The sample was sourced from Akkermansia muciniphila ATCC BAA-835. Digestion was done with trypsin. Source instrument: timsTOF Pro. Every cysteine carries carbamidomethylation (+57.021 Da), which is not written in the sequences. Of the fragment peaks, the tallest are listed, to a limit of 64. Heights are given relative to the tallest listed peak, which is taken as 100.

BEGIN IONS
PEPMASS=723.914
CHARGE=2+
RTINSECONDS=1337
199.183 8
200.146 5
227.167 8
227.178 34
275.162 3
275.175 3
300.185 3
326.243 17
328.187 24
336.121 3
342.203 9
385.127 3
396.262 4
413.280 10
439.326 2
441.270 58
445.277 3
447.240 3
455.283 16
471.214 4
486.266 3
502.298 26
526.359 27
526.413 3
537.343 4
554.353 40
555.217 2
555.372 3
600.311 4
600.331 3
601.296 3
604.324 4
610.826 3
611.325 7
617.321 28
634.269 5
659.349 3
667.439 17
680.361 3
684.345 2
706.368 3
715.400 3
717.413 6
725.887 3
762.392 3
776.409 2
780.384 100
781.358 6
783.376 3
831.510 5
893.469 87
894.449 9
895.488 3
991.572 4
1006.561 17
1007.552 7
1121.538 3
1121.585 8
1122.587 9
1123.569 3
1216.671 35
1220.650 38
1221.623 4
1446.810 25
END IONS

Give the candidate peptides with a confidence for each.
LIVDLIYN(+0.98)GGIQK
Estimated confidence: 0.99

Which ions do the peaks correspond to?
  275.175 y2
  445.277 y4
  502.298 y5
  617.321 y6
  780.384 y7
  893.469 y8
  447.240 y8 2+
  1006.561 y9
  1121.585 y10
  1220.650 y11
  610.826 y11 2+
  227.178 b2
  326.243 b3
  441.270 b4
  554.353 b5
  667.439 b6
  199.183 a2
  526.359 a5
  715.400 precursor-NH3 2+
  1446.810 precursor
  328.187 internal IVD
  336.121 internal YN(+0.98)G
  342.203 internal DLI
  1122.587 y10 iso1